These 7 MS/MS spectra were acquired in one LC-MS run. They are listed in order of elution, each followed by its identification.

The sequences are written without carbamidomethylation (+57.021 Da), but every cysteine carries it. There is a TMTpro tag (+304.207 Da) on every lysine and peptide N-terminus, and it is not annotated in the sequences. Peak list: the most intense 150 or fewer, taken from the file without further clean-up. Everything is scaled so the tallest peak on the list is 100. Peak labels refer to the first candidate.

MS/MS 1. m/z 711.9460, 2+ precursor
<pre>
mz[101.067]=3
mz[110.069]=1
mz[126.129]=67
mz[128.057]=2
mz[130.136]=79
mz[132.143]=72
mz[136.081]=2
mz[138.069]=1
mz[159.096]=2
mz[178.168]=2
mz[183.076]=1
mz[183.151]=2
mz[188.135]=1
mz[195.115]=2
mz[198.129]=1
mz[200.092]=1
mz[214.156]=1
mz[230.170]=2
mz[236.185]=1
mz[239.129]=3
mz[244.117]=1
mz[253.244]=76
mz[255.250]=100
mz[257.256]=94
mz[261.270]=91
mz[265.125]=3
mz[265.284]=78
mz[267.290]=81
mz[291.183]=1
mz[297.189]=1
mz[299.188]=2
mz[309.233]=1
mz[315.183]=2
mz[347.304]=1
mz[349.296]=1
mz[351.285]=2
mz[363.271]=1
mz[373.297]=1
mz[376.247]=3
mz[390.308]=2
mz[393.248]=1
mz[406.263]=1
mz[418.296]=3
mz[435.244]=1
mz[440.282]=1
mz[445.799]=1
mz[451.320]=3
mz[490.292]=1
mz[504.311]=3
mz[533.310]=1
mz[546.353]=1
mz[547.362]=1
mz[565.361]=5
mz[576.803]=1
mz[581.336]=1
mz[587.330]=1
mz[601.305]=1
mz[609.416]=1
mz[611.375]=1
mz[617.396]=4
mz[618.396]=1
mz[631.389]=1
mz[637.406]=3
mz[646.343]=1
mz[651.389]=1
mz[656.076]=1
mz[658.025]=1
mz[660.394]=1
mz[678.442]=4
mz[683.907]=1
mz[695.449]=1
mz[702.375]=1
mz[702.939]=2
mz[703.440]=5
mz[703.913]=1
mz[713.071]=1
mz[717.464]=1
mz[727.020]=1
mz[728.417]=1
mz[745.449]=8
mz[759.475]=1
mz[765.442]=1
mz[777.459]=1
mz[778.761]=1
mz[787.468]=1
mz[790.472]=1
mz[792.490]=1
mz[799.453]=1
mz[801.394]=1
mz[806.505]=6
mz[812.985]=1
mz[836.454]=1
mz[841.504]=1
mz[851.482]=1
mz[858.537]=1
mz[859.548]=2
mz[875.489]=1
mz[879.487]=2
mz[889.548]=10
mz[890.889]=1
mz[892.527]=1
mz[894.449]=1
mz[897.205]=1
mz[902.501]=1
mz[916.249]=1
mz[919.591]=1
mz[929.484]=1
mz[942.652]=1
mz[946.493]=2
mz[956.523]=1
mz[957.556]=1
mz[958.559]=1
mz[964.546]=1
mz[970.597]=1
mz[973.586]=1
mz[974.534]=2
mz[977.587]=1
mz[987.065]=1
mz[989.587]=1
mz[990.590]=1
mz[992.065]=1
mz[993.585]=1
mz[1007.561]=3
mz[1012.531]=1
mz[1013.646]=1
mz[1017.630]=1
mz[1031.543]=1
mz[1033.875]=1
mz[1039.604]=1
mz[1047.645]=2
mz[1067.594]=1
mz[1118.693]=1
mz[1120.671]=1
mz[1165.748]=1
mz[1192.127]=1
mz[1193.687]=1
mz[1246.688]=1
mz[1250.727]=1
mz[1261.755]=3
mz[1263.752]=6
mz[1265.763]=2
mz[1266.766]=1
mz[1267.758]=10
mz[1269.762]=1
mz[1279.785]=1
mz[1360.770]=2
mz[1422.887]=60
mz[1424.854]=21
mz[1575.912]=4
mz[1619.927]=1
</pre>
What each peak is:
| m/z | ion |
|---|---|
| 451.320 | y1 |
| 565.361 | y2 |
| 678.442 | y3 |
| 806.505 | y4 |
| 919.591 | y5 |
| 1047.645 | y6 |
| 376.247 | b1 |
| 504.311 | b2 |
| 617.396 | b3 |
| 745.449 | b4 |
| 858.537 | b5 |
| 728.417 | b4-NH3 |
| 841.504 | b5-NH3 |
| 702.939 | p-H2O²⁺ |
| 703.440 | p-NH3²⁺ |
| 1422.887 | p |
| 126.129 | reporter |
| 130.136 | reporter |
| 132.143 | reporter |
| 618.396 | b3 13C |
Leading candidate: AQIQLNK
ID confidence: 90%
Precursor mass error: -5.4 ppm | Share of listed intensity explained: 32%

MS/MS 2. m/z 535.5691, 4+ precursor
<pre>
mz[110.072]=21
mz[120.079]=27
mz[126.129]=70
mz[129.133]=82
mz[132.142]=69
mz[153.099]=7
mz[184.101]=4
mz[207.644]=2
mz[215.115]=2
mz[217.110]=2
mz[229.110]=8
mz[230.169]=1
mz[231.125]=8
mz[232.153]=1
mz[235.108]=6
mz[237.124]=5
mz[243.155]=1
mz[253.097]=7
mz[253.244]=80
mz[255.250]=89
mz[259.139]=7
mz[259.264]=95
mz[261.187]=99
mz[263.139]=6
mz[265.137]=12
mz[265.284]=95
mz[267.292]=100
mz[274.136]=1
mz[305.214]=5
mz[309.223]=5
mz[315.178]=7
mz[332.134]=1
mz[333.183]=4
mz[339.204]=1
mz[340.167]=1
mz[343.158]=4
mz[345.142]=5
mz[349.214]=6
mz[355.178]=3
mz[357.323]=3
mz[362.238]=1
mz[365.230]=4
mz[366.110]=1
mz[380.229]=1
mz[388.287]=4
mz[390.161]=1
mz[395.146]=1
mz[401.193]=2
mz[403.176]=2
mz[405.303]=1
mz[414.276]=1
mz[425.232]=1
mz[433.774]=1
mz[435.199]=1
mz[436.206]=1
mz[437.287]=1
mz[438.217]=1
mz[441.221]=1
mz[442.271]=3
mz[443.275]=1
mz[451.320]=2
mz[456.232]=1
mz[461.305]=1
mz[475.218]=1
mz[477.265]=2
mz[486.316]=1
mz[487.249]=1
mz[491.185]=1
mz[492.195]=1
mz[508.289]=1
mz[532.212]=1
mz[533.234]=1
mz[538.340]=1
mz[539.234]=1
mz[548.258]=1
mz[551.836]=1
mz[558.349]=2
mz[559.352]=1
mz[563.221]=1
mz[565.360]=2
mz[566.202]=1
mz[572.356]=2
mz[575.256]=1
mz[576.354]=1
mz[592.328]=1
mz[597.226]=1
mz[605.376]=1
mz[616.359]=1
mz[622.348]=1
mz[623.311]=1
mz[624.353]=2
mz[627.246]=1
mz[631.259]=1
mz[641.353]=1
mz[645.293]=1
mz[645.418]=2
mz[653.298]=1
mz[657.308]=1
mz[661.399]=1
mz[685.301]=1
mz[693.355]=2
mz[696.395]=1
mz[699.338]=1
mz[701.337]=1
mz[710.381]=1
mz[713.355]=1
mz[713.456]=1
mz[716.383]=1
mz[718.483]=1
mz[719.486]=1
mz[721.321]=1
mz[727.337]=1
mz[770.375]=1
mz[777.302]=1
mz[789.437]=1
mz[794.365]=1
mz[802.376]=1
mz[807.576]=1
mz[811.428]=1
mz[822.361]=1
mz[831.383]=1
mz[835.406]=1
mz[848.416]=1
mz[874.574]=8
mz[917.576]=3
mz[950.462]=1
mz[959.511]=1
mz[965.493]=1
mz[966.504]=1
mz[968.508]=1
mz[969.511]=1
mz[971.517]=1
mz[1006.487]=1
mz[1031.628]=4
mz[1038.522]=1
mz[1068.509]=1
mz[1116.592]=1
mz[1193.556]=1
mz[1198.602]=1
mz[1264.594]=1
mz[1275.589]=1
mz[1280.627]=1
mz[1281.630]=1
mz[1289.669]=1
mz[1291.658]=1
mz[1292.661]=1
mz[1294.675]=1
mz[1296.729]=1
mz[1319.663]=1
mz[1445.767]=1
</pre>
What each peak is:
| m/z | ion |
|---|---|
| 451.320 | y1 |
| 565.360 | y2 |
| 696.395 | y3 |
| 811.428 | y4 |
| 442.271 | b1 |
| 874.574 | b2 |
| 486.316 | b3²⁺ |
| 551.836 | b4²⁺ |
| 414.276 | a1 |
| 110.072 | imm. H |
| 305.214 | whole tag |
| 126.129 | reporter |
| 129.133 | reporter |
| 132.142 | reporter |
| 443.275 | b1 13C |
Leading candidate: HKPMLIDMNK
ID confidence: 90%
Precursor mass error: -2.5 ppm | Share of listed intensity explained: 25%

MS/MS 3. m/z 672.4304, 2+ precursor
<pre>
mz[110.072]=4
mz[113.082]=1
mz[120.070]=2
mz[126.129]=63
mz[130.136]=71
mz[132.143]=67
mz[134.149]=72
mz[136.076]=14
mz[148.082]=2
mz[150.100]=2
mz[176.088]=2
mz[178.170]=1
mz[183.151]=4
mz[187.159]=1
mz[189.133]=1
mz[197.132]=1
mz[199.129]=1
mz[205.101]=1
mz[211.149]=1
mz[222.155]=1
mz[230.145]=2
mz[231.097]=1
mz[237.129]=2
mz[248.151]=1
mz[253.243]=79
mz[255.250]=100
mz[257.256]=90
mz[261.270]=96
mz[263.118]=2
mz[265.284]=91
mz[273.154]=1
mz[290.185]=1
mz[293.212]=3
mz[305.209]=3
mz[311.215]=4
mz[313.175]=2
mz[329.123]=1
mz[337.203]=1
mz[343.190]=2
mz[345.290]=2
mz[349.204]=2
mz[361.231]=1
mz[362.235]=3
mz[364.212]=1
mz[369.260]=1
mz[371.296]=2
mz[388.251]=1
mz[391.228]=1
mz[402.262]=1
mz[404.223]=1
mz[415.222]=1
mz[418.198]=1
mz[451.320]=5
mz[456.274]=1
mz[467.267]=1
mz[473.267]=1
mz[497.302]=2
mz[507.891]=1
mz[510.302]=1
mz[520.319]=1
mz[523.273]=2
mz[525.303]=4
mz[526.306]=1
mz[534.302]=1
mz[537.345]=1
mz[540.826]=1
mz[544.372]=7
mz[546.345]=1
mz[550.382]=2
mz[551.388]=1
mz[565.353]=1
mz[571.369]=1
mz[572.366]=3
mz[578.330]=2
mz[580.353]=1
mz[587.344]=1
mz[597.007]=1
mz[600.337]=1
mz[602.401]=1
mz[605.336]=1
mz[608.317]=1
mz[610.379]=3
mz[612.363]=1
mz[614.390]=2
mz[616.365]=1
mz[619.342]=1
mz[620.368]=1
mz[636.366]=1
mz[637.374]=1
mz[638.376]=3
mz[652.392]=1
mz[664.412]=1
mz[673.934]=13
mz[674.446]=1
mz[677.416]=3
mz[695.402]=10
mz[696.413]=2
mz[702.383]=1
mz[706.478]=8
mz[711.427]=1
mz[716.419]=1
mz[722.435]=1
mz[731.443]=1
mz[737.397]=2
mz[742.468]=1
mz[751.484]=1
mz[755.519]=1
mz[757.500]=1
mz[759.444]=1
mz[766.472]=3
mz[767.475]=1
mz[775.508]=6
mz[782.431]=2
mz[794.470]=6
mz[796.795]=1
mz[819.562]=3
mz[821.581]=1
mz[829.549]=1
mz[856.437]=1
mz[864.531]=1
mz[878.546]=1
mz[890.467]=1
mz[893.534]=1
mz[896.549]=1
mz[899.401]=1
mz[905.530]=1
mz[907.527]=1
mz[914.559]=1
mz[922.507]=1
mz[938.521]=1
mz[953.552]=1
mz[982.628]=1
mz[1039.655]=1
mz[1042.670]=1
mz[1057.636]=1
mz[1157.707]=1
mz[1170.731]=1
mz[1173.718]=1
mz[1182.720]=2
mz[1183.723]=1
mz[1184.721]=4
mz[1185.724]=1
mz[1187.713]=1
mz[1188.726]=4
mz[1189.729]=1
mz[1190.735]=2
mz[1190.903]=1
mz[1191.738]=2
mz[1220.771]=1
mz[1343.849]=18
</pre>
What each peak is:
| m/z | ion |
|---|---|
| 451.320 | y1 |
| 550.382 | y2 |
| 706.478 | y4 |
| 819.562 | y5 |
| 982.628 | y6 |
| 362.235 | b1 |
| 525.303 | b2 |
| 638.376 | b3 |
| 695.402 | b4 |
| 794.470 | b5 |
| 893.534 | b6 |
| 620.368 | b3-H2O |
| 497.302 | a2 |
| 610.379 | a3 |
| 766.472 | a5 |
| 1343.849 | p |
| 136.076 | imm. Y |
| 126.129 | reporter |
| 130.136 | reporter |
| 132.143 | reporter |
| 134.149 | reporter |
| 526.306 | b2 13C |
| 551.388 | y2 13C |
| 767.475 | a5 13C |
Leading candidate: GYIGVVK
ID confidence: 90%
Precursor mass error: -0.5 ppm | Share of listed intensity explained: 37%

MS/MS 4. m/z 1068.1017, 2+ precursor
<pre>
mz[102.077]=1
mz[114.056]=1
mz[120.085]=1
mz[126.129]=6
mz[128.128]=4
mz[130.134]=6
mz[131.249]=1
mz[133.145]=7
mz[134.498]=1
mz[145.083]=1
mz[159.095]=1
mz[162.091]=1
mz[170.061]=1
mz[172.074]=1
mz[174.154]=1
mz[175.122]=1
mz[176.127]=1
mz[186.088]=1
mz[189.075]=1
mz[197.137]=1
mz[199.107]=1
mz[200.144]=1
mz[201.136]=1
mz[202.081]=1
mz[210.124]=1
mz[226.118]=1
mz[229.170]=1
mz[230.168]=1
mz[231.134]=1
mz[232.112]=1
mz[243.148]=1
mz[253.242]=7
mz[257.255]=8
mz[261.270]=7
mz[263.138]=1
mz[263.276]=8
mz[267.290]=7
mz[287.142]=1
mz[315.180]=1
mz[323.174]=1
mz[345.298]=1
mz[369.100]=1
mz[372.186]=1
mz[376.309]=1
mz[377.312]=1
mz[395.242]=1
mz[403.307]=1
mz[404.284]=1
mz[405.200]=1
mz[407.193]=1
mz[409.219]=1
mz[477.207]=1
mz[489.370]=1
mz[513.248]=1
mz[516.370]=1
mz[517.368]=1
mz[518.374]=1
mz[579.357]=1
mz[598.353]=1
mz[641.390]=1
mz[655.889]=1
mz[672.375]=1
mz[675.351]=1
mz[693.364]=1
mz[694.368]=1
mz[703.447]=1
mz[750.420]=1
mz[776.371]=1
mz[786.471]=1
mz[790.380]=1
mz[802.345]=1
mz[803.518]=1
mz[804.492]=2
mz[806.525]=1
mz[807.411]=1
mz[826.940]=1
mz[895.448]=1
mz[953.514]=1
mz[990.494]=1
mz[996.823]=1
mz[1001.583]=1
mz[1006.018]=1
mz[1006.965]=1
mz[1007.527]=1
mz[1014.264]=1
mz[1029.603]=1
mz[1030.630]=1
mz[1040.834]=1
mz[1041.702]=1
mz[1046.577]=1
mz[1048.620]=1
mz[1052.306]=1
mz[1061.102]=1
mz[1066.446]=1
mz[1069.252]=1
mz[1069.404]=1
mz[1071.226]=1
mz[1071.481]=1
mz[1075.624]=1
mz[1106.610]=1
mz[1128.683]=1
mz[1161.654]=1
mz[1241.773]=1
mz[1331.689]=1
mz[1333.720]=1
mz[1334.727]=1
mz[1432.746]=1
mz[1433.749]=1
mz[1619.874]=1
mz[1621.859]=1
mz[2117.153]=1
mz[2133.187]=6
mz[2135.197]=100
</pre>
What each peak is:
| m/z | ion |
|---|---|
| 175.122 | y1 |
| 409.219 | y3 |
| 693.364 | y6 |
| 807.411 | y7 |
| 1007.527 | y9 |
| 1106.610 | y10 |
| 1331.689 | y12 |
| 1432.746 | y13 |
| 404.284 | b1 |
| 517.368 | b2 |
| 703.447 | b3 |
| 804.492 | b4 |
| 1029.603 | b6 |
| 1128.683 | b7 |
| 1241.773 | b8 |
| 675.351 | y6-H2O |
| 790.380 | y7-NH3 |
| 990.494 | y9-NH3 |
| 786.471 | b4-H2O |
| 489.370 | a2 |
| 2135.197 | p |
| 126.129 | reporter |
| 128.128 | reporter |
| 130.134 | reporter |
| 133.145 | reporter |
| 176.127 | y1 13C |
| 518.374 | b2 13C |
| 1433.749 | y13 13C |
Leading candidate: VLWTPQVLSNGVQFSR
ID confidence: 90%
Precursor mass error: +1.3 ppm | Share of listed intensity explained: 70%

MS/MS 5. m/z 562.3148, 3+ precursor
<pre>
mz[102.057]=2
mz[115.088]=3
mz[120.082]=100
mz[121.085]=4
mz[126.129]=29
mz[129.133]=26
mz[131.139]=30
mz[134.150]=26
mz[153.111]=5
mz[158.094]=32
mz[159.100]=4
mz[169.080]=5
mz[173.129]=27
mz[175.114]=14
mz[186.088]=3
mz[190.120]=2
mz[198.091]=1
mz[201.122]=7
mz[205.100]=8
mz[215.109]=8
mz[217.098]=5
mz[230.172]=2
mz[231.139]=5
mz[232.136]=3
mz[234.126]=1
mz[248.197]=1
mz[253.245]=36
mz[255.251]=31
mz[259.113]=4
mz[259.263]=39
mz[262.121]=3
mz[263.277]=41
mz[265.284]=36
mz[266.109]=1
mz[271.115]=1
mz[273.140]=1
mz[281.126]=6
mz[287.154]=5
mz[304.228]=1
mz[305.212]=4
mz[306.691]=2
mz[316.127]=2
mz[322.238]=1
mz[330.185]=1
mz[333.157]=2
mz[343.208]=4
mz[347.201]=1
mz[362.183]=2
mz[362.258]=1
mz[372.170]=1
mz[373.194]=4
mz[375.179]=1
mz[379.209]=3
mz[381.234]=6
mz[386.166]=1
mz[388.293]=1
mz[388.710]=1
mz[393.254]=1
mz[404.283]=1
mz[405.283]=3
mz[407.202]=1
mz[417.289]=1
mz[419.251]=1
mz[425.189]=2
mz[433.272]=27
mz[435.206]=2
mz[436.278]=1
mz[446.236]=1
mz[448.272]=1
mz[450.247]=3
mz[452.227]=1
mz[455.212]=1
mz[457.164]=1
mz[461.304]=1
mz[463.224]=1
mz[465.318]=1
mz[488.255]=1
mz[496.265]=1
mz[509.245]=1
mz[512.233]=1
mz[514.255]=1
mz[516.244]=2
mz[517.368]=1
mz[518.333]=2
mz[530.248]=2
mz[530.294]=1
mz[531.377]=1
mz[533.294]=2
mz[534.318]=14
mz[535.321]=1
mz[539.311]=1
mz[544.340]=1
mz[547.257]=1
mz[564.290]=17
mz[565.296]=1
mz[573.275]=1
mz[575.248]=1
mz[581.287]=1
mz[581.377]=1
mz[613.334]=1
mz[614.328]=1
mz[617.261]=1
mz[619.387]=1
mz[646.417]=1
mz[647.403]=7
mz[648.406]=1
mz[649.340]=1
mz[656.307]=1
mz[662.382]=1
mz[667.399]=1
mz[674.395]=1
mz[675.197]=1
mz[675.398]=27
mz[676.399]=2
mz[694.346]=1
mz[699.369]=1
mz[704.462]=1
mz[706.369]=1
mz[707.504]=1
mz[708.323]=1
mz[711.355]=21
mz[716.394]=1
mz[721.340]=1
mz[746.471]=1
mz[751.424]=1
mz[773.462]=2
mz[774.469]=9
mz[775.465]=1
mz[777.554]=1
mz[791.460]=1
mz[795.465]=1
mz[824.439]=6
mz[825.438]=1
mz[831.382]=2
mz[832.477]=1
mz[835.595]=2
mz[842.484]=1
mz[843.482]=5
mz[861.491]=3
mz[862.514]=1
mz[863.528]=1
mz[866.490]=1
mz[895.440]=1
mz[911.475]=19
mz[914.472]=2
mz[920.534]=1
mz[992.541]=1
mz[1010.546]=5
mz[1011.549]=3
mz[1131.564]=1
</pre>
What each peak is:
| m/z | ion |
|---|---|
| 232.136 | y2 |
| 379.209 | y3 |
| 450.247 | y4 |
| 564.290 | y5 |
| 711.355 | y6 |
| 824.439 | y7 |
| 911.475 | y8 |
| 1010.546 | y9 |
| 433.272 | b1 |
| 675.398 | b3 |
| 774.469 | b4 |
| 861.491 | b5 |
| 158.094 | y1-NH3 |
| 362.183 | y3-NH3 |
| 547.257 | y5-NH3 |
| 992.541 | y9-H2O |
| 843.482 | b5-H2O |
| 405.283 | a1 |
| 534.318 | a2 |
| 647.403 | a3 |
| 746.471 | a4 |
| 173.129 | internal-SL-CO |
| 186.088 | internal-NA |
| 201.122 | internal-SL |
| 333.157 | internal-FNA |
| 446.236 | internal-LFNA |
| 120.082 | imm. F |
| 305.212 | whole tag |
| 126.129 | reporter |
| 129.133 | reporter |
| 131.139 | reporter |
| 134.150 | reporter |
| 121.085 | imm. F 13C |
| 535.321 | a2 13C |
| 565.296 | y5 13C |
| 648.406 | a3 13C |
| 676.399 | b3 13C |
| 825.438 | y7 13C |
| 1011.549 | y9 13C |
Leading candidate: QEIVSLFNAFGR
ID confidence: 99%
Precursor mass error: -2.6 ppm | Share of listed intensity explained: 57%

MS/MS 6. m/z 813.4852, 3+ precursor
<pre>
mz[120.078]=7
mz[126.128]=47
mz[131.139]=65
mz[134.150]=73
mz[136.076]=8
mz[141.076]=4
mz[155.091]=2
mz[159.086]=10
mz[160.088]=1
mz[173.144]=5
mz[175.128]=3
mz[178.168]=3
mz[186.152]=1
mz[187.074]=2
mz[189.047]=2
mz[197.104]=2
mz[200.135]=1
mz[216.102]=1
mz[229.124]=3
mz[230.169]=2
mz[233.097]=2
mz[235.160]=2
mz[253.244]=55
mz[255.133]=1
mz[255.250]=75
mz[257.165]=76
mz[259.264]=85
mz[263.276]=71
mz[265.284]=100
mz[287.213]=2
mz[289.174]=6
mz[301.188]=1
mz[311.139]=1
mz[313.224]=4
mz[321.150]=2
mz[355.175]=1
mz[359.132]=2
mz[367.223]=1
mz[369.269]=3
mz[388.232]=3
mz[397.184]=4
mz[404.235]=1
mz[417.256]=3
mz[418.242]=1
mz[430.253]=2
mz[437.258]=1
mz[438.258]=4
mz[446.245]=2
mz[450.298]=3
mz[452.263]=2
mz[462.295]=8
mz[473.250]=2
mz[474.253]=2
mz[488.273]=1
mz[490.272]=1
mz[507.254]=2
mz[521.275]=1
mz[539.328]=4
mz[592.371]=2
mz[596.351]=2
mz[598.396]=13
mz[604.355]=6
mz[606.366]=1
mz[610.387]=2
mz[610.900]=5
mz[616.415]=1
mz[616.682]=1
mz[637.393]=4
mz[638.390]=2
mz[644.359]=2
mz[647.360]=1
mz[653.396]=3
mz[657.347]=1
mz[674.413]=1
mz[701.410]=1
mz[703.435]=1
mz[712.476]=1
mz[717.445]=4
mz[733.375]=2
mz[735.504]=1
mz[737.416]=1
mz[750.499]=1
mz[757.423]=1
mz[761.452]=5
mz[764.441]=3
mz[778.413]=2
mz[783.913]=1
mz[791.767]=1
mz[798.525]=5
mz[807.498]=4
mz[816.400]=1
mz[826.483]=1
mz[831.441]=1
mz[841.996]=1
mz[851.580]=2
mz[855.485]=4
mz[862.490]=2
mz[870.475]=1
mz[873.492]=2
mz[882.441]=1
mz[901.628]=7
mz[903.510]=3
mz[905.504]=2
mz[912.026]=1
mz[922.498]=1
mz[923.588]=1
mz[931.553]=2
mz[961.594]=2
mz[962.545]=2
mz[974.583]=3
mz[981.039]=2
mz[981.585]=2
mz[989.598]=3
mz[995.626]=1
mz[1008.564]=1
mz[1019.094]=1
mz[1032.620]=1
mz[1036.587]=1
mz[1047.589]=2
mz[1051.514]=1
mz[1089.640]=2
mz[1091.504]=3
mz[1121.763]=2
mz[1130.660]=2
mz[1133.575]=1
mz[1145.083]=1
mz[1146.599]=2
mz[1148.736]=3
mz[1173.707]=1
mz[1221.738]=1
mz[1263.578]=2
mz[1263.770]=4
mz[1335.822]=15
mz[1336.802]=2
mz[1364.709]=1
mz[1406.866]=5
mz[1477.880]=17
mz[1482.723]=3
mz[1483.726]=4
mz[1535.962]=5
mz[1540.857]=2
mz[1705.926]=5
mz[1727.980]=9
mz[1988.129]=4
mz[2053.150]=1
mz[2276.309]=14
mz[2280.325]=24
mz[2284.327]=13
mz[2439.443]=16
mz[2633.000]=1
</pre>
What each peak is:
| m/z | ion |
|---|---|
| 598.396 | y2 |
| 1032.620 | y6 |
| 369.269 | b1²⁺ |
| 923.588 | b3 |
| 462.295 | b3²⁺ |
| 610.900 | b6²⁺ |
| 1335.822 | b7 |
| 1406.866 | b8 |
| 1477.880 | b9 |
| 1727.980 | b11 |
| 1988.129 | b13 |
| 855.485 | b11-H2O²⁺ |
| 912.026 | b12-H2O²⁺ |
| 807.498 | p-H2O³⁺ |
| 120.078 | imm. F |
| 136.076 | imm. Y |
| 126.128 | reporter |
| 131.139 | reporter |
| 134.150 | reporter |
Leading candidate: KADIIADAAYSIFK
ID confidence: 90%
Precursor mass error: -2.6 ppm | Share of listed intensity explained: 27%

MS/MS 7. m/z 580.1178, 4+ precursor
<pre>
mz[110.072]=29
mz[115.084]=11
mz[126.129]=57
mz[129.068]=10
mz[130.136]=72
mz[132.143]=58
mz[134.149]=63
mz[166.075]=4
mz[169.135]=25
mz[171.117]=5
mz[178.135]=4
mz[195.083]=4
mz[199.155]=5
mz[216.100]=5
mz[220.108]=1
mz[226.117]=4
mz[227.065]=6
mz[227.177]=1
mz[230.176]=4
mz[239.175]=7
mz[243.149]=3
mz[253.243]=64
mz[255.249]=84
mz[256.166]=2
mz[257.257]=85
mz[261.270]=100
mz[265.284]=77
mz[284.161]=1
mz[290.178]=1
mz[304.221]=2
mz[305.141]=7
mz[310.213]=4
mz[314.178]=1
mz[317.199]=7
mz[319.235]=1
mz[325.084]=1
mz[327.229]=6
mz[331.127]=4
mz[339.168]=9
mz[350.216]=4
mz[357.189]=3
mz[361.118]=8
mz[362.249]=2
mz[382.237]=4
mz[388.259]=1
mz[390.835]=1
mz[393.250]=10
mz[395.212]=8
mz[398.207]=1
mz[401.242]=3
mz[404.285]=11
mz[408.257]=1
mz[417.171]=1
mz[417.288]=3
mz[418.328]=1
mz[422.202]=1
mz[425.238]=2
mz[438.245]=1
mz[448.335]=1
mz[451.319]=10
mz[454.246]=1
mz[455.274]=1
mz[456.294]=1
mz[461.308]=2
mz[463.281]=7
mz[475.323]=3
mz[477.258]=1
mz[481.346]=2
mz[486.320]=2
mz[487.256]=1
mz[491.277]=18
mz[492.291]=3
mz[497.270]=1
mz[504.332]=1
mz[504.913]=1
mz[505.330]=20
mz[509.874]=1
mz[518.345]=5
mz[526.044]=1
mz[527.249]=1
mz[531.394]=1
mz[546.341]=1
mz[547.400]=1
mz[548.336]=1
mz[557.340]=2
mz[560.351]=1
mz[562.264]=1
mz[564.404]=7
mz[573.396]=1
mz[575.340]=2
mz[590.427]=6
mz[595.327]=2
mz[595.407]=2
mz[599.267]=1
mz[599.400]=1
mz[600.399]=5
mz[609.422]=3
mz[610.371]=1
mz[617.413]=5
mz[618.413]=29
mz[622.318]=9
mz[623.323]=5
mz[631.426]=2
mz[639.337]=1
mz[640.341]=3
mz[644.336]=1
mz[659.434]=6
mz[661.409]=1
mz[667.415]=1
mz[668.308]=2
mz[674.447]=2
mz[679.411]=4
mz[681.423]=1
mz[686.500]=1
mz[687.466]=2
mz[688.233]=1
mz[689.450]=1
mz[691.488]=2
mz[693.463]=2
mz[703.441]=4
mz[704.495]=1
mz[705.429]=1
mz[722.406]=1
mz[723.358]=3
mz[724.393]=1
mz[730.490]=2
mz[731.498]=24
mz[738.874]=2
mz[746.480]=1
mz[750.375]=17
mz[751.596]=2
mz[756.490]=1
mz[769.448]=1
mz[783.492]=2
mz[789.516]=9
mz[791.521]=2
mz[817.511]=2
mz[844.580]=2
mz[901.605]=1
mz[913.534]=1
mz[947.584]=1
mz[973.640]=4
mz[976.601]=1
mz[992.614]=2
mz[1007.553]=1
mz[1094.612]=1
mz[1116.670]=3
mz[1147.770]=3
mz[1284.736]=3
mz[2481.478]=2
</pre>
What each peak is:
| m/z | ion |
|---|---|
| 451.319 | y1 |
| 564.404 | y2 |
| 789.516 | y4 |
| 404.285 | b1 |
| 505.330 | b2 |
| 618.413 | b3 |
| 731.498 | b4 |
| 844.580 | b5 |
| 901.605 | b6 |
| 674.447 | y3-H2O |
| 557.340 | y7-NH3²⁺ |
| 600.399 | b3-H2O |
| 1284.736 | b10-H2O |
| 126.129 | reporter |
| 130.136 | reporter |
| 132.143 | reporter |
| 134.149 | reporter |
Leading candidate: VTILLGASQDLIPQLK
ID confidence: 90%
Precursor mass error: +6.2 ppm | Share of listed intensity explained: 31%

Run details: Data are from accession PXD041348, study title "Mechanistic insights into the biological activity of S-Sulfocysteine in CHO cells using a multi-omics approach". Organism: Cricetulus griseus. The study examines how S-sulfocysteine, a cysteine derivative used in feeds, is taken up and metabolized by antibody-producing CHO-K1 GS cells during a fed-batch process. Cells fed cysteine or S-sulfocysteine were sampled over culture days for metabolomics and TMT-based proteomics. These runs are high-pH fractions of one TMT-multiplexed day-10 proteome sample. Experimental condition: run type: fraction series; strain: CHO-K1 GS; material: cells; extract: tryptic peptides, high pH reversed-phase fraction; fraction: fraction 4. The digestion used trypsin. Spectra from timsTOF Pro.